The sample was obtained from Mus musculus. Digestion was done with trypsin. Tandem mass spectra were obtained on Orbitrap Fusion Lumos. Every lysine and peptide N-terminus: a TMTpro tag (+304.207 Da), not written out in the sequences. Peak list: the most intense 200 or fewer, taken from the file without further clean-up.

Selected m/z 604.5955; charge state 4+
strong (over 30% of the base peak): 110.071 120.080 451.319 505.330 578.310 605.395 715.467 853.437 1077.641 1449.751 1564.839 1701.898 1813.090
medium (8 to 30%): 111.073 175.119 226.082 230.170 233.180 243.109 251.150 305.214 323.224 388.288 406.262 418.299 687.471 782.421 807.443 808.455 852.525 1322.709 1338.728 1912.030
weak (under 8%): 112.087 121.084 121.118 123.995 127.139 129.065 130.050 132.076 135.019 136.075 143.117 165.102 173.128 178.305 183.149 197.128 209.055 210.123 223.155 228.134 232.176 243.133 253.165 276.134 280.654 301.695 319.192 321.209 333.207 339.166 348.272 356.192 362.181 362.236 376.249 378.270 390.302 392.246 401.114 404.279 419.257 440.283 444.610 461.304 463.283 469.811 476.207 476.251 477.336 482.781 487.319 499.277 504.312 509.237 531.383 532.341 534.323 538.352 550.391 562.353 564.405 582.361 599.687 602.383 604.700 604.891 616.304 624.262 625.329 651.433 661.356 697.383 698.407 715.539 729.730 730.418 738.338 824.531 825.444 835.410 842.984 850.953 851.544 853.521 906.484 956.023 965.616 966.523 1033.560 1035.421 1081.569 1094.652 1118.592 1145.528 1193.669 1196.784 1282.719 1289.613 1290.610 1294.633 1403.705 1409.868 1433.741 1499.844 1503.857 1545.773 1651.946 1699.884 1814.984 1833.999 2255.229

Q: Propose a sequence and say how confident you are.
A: TVPLHLEEDIRPEMK
ID confidence: firm
Not ruled out: none in contention

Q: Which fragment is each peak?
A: 110.07 immonium H, 111.07 immonium H iso1, 112.09 immonium R-NH3, 127.14 reporter, 305.21 whole tag, 378.27 a1, 406.26 b1, 451.32 y1, 477.34 a2, 482.78 y5^2+, 487.32 b2-H2O, 505.33 b2, 509.24 internal HLEE, 582.36 y2, 602.38 b3, 661.36 y8^2+, 687.47 a4, 715.47 b4, 782.42 y10^2+, 808.46 y4, 824.53 a5, 850.95 y11^2+, 852.53 b5, 853.52 b5 iso1, 956.02 y13^2+, 965.62 b6, 1077.64 y6, 1094.65 b7, 1338.73 b9, 1834.00 b13